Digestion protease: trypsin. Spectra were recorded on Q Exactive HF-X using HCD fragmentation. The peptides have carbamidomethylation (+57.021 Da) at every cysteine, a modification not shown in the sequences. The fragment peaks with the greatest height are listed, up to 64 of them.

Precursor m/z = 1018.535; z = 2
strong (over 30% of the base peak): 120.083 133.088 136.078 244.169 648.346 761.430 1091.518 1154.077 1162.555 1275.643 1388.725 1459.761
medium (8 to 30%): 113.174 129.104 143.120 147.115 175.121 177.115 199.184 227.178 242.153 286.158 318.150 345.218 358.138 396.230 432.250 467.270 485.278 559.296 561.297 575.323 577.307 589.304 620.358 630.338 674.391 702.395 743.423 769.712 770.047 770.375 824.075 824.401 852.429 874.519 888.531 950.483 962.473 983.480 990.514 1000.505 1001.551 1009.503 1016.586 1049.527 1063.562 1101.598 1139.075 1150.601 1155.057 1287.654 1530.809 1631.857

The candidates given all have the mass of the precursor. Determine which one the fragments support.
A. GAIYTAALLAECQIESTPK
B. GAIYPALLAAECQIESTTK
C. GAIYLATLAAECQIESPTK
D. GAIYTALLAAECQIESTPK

Option: A; peptide: GAIYTAALLAECQIESTPK.

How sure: 0.99
Fragment assignments: y_1-H2O+ at 129.104, immonium Y at 136.078, y_1+ at 147.115, int LL-CO at 199.184, int LL at 227.178, b_3+ at 242.153, y_2+ at 244.169, y_3+ at 345.218, y_4+ at 432.250, b_6-H2O+ at 559.296, y_5+ at 561.297, b_6+ at 577.307, b_7-H2O+ at 630.338, b_7+ at 648.346, b_8-H2O+ at 743.423, b_8+ at 761.430, b_9+ at 874.519, y_8+ at 962.473, y_9+ at 1091.518, y_10+ at 1162.555, y_11+ at 1275.643, y_12+ at 1388.725, y_13+ at 1459.761, y_14+ at 1530.809, y_15+ at 1631.857